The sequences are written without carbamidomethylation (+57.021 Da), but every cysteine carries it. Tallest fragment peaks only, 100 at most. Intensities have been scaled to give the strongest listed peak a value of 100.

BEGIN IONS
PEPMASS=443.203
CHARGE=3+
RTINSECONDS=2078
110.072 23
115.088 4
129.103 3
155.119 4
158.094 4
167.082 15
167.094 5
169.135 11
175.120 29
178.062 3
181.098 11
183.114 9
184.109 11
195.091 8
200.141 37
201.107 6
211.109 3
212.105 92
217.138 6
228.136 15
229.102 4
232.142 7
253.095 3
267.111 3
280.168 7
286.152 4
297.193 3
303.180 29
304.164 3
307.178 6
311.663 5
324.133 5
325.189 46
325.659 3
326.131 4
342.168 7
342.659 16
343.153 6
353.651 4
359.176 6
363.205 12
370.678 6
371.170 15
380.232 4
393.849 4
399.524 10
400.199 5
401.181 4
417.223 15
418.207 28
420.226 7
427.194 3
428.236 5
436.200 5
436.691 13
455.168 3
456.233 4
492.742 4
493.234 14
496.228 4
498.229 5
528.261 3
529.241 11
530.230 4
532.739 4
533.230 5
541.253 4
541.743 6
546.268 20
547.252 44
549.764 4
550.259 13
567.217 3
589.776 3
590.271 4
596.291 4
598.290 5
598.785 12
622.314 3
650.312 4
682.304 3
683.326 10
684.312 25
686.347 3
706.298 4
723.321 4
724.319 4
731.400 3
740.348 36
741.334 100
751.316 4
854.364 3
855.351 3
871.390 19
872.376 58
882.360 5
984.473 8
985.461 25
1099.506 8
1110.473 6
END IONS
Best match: MPNLMGHEN[Deamidated]QR
ID confidence: likely
Runners-up: MPNLMGHENQ[Deamidated]R (unlikely)
Protein's organism: Homo sapiens
Peaks accounted for (best match):
m/z 175.12: y1
m/z 303.18: y2
m/z 418.21: y3
m/z 547.25: y4
m/z 684.31: y5
m/z 342.66: y5 2+
m/z 741.33: y6
m/z 371.17: y6 2+
m/z 872.38: y7
m/z 436.69: y7 2+
m/z 985.46: y8
m/z 493.23: y8 2+
m/z 1099.51: y9
m/z 550.26: y9 2+
m/z 598.79: y10 2+
m/z 399.52: y10 3+
m/z 229.10: b2
m/z 456.23: b4
m/z 158.09: y1-NH3
m/z 286.15: y2-NH3
m/z 400.20: y3-H2O
m/z 401.18: y3-NH3
m/z 529.24: y4-H2O
m/z 530.23: y4-NH3
m/z 723.32: y6-H2O
m/z 854.36: y7-H2O
m/z 855.35: y7-NH3
m/z 541.25: y9-H2O 2+
m/z 541.74: y9-NH3 2+
m/z 589.78: y10-H2O 2+
m/z 590.27: y10-NH3 2+
m/z 201.11: a2
m/z 428.24: a4
m/z 167.09: GH-CO internal
m/z 184.11: PN-CO internal
m/z 195.09: GH internal
m/z 200.14: NL-CO internal
m/z 212.11: PN internal
m/z 228.14: NL internal
m/z 267.11: HE internal
m/z 324.13: GHE internal
m/z 325.19: PNL internal
m/z 326.13: MGH internal
m/z 359.18: NLM internal
m/z 650.31: PNLMGH internal
m/z 110.07: imm. H

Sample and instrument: The specimen is from Homo sapiens. Digestion was done with trypsin. Precursors were fragmented using HCD.